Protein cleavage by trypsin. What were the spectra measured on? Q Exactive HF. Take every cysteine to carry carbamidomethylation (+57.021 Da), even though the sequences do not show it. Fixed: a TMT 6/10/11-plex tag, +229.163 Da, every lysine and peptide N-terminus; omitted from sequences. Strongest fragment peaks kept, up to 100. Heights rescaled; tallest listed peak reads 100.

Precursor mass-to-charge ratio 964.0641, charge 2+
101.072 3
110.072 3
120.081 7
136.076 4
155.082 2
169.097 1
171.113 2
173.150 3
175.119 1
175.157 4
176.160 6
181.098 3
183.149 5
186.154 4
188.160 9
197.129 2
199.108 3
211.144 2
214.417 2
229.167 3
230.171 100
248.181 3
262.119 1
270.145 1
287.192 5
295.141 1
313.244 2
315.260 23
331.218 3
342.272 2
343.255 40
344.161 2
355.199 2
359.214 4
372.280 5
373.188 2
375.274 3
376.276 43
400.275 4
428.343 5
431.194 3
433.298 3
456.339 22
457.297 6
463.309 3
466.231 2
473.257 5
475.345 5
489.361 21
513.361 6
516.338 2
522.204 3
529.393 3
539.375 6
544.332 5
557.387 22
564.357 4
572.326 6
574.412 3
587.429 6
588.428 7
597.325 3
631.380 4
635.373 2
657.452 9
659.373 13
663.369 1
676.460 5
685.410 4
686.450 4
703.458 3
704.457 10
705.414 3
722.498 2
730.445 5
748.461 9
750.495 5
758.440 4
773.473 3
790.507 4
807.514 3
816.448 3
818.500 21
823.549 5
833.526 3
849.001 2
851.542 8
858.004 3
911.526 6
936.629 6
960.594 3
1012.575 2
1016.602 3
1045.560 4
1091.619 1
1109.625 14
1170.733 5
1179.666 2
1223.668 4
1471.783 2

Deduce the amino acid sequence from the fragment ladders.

For precursor m/z 964.0641 and charge 2+: neutral mass 1926.114 Da.

Beginning at water plus a proton (19.018), read the y ions from the C-terminus:
y1 376.276: +357.258 = K(+229.16)
y2 489.361: +113.085 = L/I
y3 588.428: +99.067 = V
y4 748.461: +160.033 = C(+57.02)
y5 911.526: +163.065 = Y
y6 1012.575: +101.049 = T
y7 1109.625: +97.050 = P
y8 1223.668: +114.043 = N
y10 1471.783: +248.115 = possibly F + T
Beyond the last y ion, up to the whole peptide (MH+): 455.34 = maybe L/I + L/I, after taking off the terminal +229.16

With a proton (1.007) as the starting point, the b ladder from the N-terminus reads:
b1 343.255: +342.248 = L/I with the terminal +229.16
b2 456.339: +113.084 = L/I
b3 557.387: +101.048 = T
b4 704.457: +147.070 = F
b5 818.500: +114.043 = N
b7 1016.602: +198.102 = possibly P + T
b8 1179.666: +163.064 = Y

Record: peptide LLTFNPTYCVLK, matched; mass 1926.105 Da, calculated. Caveat: nothing in these steps tells L from I.

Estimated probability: 99%
Peaks accounted for: imm. F (120.081); imm. Y (136.076); int(PT-CO) (171.113); int(PT-H2O) (181.098); int(PT) (199.108); intact tag (230.171); int(FN) (262.119); a1 (315.260); b1 (343.255); y1 (376.276); a2 (428.343); b2 (456.339); y2 (489.361); int(PTYC) (522.204); a3 (529.393); b3-H2O (539.375); b3 (557.387); y3 (588.428); a4 (676.460); b4-H2O (686.450); b4 (704.457); y4-H2O (730.445); y4 (748.461); a5 (790.507); b5 (818.500); y5 (911.526); y6 (1012.575); b7 (1016.602); y7-H2O (1091.619); y7 (1109.625); b8 (1179.666); y8 (1223.668); y10 (1471.783)